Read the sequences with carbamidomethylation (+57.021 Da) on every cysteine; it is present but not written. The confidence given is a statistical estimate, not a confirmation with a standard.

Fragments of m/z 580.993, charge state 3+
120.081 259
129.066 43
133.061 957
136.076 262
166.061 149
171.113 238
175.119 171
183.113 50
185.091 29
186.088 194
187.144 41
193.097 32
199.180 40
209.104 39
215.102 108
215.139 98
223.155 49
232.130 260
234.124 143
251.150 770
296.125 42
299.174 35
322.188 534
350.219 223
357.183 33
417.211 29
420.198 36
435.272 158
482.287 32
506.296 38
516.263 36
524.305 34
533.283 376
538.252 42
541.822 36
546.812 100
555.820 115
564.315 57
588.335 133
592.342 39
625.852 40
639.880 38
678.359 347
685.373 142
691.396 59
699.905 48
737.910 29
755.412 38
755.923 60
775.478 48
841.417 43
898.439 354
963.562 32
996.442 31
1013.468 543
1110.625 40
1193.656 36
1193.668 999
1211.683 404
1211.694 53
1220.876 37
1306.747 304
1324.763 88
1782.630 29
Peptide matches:
  LHVKPSISTFTLGQVN [0.99]
Backbone bonds with an ion: 10 of 15
Protein: Vitellogenin (NEMVEDRAFT_v1g205229, A7S177)
Specificity: one end was not made by the enzyme
Order not fixed by the main ion series: L1-H2, K4-I7, S8-T9
Peak annotations: 1193.668 [b11-H2O], 133.061 [y1], 251.150 [b2], 1211.683 [b11], 1306.747 [b12-H2O], 232.130 [y2], 120.081 [immonium F], 171.113 [int. LG], 350.219 [b3], 186.088 [int. GQ], 555.820 [b10^2], 215.102 [y2-NH3], 546.812 [b10-H2O^2], 215.139 [int. TL], 1324.763 [b12], 691.396 [b13^2], 223.155 [a2], 775.478 [b7], 187.144 [int. TL-CO], 1110.625 [b10], 299.174 [int. LGQ], 482.287 [b9^2], 963.562 [b9], 185.091 [int. PS], 417.211 [y4]

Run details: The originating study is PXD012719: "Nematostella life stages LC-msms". In terms of species, the sample is from Nematostella vectensis. Protein digestion was performed with trypsin. What were the spectra measured on? Q Exactive. Multiply charged fragments may be listed at their singly charged m/z, since the data were charge-deconvoluted.